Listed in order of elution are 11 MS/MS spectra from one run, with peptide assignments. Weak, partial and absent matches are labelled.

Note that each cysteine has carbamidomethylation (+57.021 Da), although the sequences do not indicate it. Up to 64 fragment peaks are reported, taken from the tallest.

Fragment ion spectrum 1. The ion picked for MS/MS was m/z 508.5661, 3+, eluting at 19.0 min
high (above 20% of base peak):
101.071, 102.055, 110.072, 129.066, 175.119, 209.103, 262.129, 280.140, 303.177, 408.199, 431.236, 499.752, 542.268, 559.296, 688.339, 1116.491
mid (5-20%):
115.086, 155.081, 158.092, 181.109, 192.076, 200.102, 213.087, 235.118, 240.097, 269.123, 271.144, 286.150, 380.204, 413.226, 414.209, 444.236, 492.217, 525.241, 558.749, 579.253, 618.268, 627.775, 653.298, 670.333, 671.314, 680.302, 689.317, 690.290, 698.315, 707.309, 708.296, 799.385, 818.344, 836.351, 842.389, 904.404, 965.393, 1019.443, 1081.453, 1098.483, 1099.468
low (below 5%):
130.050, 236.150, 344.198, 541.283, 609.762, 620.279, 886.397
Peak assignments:
101.07  a2
110.07  imm. H
129.07  b2
1116.49  y9
280.14  internal AAH
175.12  y1
431.24  y3
559.30  y4
102.06  imm. E
303.18  y2
408.20  b5
688.34  y5
209.10  internal AH
542.27  y4-NH3
1099.47  y9-NH3
380.20  a5
904.40  y7
836.35  b9
286.15  y2-NH3
414.21  y3-NH3
1098.48  y9-H2O
618.27  y10-H2O++
689.32  y12-H2O++
1019.44  y8
235.12  internal HP
271.14  b4
707.31  b8
213.09  internal PD
670.33  y5-H2O
200.10  b3
698.32  y12++
965.39  b10
158.09  y1-NH3
558.75  y9++
181.11  internal AH-CO
671.31  y5-NH3
413.23  y3-H2O
818.34  b9-H2O
886.40  y7-H2O
620.28  b7
541.28  y4-H2O
Best hit: GAAAHPDSEEQQQR
Reliability: secure, 99%
Other possibilities: none found
Modified residues: none; Formula: C60H94N22O25; Error: +0.3 ppm; Bonds covered: 12 of 13; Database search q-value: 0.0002; Protein match: Talin-1 (TLN1, Q9Y490)

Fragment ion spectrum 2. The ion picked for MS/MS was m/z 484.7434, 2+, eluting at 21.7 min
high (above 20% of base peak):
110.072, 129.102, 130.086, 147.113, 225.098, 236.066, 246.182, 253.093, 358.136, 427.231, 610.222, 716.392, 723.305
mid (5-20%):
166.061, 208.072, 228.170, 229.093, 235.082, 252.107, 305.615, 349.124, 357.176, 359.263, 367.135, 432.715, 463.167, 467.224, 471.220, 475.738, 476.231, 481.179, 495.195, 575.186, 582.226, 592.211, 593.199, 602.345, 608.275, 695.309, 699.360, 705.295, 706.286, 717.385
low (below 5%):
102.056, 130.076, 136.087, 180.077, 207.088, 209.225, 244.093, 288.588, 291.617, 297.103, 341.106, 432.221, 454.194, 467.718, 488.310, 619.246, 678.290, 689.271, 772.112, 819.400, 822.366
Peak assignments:
253.09  b2
147.11  y1
610.22  b5
130.09  y1-NH3
129.10  y1-H2O
246.18  y2
716.39  y6
723.31  b6
358.14  internal NNE
427.23  y7++
225.10  a2
110.07  imm. H
481.18  b4
593.20  b5-NH3
592.21  b5-H2O
229.09  internal NN
471.22  internal NNEI
706.29  b6-NH3
367.14  b3
475.74  precursor-H2O++
582.23  a5
476.23  precursor-NH3++
602.35  y5
495.20  internal HNNE
695.31  a6
235.08  b2-H2O
359.26  y3
252.11  internal HN
705.30  b6-H2O
699.36  y6-NH3
228.17  y2-H2O
305.62  b5++
357.18  internal NEI
349.12  b3-H2O
463.17  b4-H2O
244.09  internal NE
102.06  imm. E
297.10  b5-NH3++
822.37  b7
488.31  y4
Best hit: DHNNEIVK
Reliability: secure, 99%
Other possibilities: none found
Modified residues: none; Formula: C40H65N13O15; Error: -0.1 ppm; Bonds covered: 7 of 7; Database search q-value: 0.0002; Protein match: Ras GTPase-activating-like protein IQGAP2 (IQGAP2, Q13576)

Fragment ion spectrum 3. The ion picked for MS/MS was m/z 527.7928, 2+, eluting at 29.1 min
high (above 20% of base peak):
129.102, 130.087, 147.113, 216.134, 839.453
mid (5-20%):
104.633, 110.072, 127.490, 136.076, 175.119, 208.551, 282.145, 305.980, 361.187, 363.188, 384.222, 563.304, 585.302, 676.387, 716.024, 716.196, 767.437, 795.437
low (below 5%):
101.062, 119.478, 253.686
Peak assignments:
129.10  y1-H2O
147.11  y1
130.09  y1-NH3
839.45  y7
216.13  b2
563.30  y5
363.19  y3
676.39  y6
136.08  imm. Y
361.19  b3-H2O
Best hit: SKYISLSEK
Reliability: secure, 99%
Other possibilities: none found
Modified residues: none; Formula: C47H79N11O16; Error: +0.4 ppm; Bonds covered: 5 of 8; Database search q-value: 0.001; Protein match: Phosphatidylinositol 4-kinase alpha (PI4KA, P42356)

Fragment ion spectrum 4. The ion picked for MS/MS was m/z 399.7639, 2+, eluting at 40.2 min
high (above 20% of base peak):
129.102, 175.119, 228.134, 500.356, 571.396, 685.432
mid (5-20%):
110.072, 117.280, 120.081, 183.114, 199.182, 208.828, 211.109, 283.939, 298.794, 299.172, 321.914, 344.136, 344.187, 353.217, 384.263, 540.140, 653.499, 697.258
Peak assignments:
571.40  y5
685.43  y6
175.12  y1
228.13  b2
500.36  y4
211.11  b2-NH3
384.26  y3-NH3
299.17  b3
Best hit: LNAVLIR
Reliability: secure, 98%
Other possibilities: none found
Modified residues: none; Formula: C36H67N11O9; Error: +1.2 ppm; Bonds covered: 4 of 6; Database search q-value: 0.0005; Protein match: Rho guanine nucleotide exchange factor 11 (ARHGEF11, O15085)

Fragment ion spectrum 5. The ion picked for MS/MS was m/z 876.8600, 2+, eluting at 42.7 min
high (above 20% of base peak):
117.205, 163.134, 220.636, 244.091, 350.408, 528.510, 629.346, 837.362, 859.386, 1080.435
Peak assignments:
837.36  y7
1080.44  y9
Best hit: LGEDEEDQSLDDMEK
Reliability: uncertain, 60%
Other possibilities: none found

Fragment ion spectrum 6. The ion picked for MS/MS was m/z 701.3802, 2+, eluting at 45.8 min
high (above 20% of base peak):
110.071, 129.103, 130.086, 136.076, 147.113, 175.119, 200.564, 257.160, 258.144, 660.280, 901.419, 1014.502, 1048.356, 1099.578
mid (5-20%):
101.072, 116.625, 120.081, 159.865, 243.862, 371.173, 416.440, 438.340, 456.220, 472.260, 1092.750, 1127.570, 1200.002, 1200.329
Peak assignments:
129.10  y1-H2O
901.42  b8
1014.50  b9
258.14  y2-NH3
147.11  y1
660.28  b6
130.09  y1-NH3
257.16  y2-H2O
101.07  imm. Q
Best hit: GRMDEAIQLIQK
Reliability: probable, 90%
Other possibilities: none found
Modified residues: none; Formula: C59H104N18O19S; Error: +0.9 ppm; Bonds covered: 4 of 11; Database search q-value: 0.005; Protein match: Solute carrier family 22 member 13 (SLC22A13, Q9Y226)

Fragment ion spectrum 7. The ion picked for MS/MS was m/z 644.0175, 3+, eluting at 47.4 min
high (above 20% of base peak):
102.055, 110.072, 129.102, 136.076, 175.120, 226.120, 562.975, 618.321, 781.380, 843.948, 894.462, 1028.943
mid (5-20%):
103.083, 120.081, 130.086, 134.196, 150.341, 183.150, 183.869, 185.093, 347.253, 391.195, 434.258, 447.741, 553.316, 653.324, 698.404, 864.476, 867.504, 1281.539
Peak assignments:
843.95  y15++
781.38  y6
562.98  y15+++
175.12  y1
226.12  b2-H2O
136.08  imm. Y
618.32  y5
102.06  imm. E
894.46  y7
391.20  y6++
447.74  y7++
Best hit: DKPPLTDIGVLYEGKER
Reliability: probable, 90%
Other possibilities: none found
Modified residues: none; Formula: C86H140N22O28; Error: +5.1 ppm; Bonds covered: 5 of 16; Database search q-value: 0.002; Protein match: DENN domain-containing protein 4C (DENND4C, Q5VZ89)

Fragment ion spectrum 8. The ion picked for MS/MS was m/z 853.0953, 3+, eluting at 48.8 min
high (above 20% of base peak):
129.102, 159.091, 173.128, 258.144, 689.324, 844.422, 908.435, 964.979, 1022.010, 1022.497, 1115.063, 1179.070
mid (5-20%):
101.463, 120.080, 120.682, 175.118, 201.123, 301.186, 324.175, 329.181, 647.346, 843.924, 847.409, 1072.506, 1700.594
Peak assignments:
173.13  a2
1022.01  y17++
1179.07  y20++
1115.06  y18++
908.44  y15++
258.14  b3
964.98  y16++
159.09  imm. W
844.42  y7-NH3
201.12  b2
647.35  y5
175.12  y1
847.41  precursor-NH3+++
329.18  b4
301.19  a4
843.92  y14++
324.18  y5++
Best hit: SLGAWNLENLRSPEEVDKESQR
Reliability: probable, 90%
Other possibilities: none found
Modified residues: none; Formula: C108H173N33O39; Error: +2.8 ppm; Bonds covered: 9 of 21; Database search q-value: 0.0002; Protein match: Nestin (NES, P48681)

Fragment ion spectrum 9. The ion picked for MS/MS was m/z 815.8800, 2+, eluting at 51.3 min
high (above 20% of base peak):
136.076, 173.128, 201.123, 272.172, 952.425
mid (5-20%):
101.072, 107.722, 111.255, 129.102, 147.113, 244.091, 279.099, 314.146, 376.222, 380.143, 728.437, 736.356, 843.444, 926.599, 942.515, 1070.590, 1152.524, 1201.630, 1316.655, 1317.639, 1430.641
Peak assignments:
173.13  a2
136.08  imm. Y
952.43  y8
201.12  b2
380.14  internal YDT
279.10  internal YD
1430.64  y12
129.10  y1-H2O
736.36  y6
147.11  y1
Best hit: SIYDTVTDTEMVEK
Reliability: probable, 90%
Other possibilities: none found
Modified residues: none; Formula: C69H111N15O28S; Error: +0.7 ppm; Bonds covered: 4 of 13; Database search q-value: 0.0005; Protein match: Unconventional myosin-VIIb (MYO7B, Q6PIF6)
Probable second peptide in the scan: NAQDMQVDETLIPR [z=2] - y2 272.17, b3 314.15, y9 1070.59, y10 1201.63, y11 1316.66

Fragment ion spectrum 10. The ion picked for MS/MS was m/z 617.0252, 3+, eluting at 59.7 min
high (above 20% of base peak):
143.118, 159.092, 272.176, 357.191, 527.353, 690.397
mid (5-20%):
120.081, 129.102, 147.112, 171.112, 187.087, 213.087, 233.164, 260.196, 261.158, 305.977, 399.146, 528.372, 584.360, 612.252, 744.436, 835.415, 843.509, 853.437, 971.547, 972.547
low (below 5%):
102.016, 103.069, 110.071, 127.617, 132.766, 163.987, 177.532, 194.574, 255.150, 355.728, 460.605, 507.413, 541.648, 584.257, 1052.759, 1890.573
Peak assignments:
159.09  imm. W
690.40  y13++
143.12  a2
527.35  y5
357.19  b3
129.10  y1-H2O
147.11  y1
171.11  b2
584.36  y11++
213.09  internal PD
260.20  y2
Best hit: GIWIPDGENVKIPVAIK
Reliability: probable, 90%
Other possibilities: none found
Modified residues: none; Formula: C87H141N21O23; Error: +1.5 ppm; Bonds covered: 7 of 16; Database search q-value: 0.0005; Protein match: Receptor tyrosine-protein kinase erbB-2 (ERBB2, P04626)

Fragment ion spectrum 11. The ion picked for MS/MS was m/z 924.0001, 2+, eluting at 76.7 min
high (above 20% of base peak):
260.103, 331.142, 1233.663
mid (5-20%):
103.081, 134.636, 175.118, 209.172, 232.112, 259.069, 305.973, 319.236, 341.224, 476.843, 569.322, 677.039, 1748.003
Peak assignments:
1233.66  y10
331.14  b3
260.10  b2
232.11  a2
175.12  y1
Best hit: CVAVALPFQLTPFLDR
Reliability: probable, 90%
Other possibilities: none found
Modified residues: only the fixed ones; Formula: C86H135N21O22S; Error: +2.4 ppm; Bonds covered: 4 of 15; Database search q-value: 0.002; Protein match: HEAT repeat-containing protein 5B (HEATR5B, Q9P2D3)

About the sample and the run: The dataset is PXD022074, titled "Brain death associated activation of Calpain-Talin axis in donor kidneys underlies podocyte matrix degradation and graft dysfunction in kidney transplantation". The sample originates from Homo sapiens. The sample: run type: fraction series; material: kidney cortex biopsy, pooled; fraction: gel slice 05. The peptides come from proteins digested with trypsin. Measurements were performed with Q Exactive HF as the instrument.